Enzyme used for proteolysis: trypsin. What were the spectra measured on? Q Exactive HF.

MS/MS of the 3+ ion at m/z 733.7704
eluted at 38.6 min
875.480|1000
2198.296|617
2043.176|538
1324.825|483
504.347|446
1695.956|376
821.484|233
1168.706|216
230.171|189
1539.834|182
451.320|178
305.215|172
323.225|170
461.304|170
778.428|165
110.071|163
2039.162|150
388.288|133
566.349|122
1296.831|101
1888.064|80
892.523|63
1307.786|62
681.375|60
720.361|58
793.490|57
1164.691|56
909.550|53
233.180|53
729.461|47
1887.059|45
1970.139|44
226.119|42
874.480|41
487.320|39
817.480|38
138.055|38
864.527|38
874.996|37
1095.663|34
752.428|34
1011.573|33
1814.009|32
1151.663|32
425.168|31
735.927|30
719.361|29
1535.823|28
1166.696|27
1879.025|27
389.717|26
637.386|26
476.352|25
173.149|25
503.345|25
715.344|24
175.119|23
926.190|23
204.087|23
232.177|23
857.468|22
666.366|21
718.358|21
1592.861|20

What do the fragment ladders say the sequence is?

Precursor record: m/z 733.7704 | charge 3+ | neutral mass 2198.289 Da.

y ions: C-terminus first, starting mass water plus a proton (19.018):
y1 451.320: +432.302 = K(+304.21)
y2 566.349: +115.029 = D
y3 681.375: +115.026 = D
y4 778.428: +97.053 = P
y5 875.480: +97.052 = P
y6 1307.786: +432.306 = K(+304.21)
y ion 1695.956: +388.170 = a stretch that the mass alone does not identify
Last y -> MH+ (whole peptide): 503.34 = a gap that may be A + K(+304.21) (this step gives no order)

b ions, from the N-terminus, starting at a proton (1.007):
b2 504.347: +503.340 = a gap that may be A + K(+304.21) (this step gives no order)
b4 729.461: +225.114 = a gap that may be P + Q (this step gives no order)
b5 892.523: +163.062 = Y
b6 1324.825: +432.302 = K(+304.21)

These singly charged ions give only part of the sequence: [503.340][225.114]YK[TMTpro]PPDDK[TMTpro].

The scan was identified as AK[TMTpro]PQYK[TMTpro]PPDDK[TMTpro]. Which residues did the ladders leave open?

503.340 Da is AK[TMTpro], whose residues add up to 503.339.
225.114 Da is PQ, whose residues add up to 225.111.
Total: 2198.288 Da calculated, 2198.289 Da from the precursor.

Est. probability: 99%
Annotation:
  875.480 y5
  1324.825 b6
  504.347 b2
  1695.956 y9
  821.484 internal-K[TMTpro]PQY
  451.320 y1
  305.215 tag ion
  778.428 y4
  566.349 y2
  1296.831 a6
  892.523 b5
  1307.786 y6
  681.375 y3
  729.461 b4
  226.119 internal-PQ
  487.320 b2-NH3
  817.480 b9^2
  864.527 a5
  874.996 b10^2
  425.168 internal-PPDD
  735.927 y7^2
  389.717 y4^2
  476.352 a2
  857.468 y5-H2O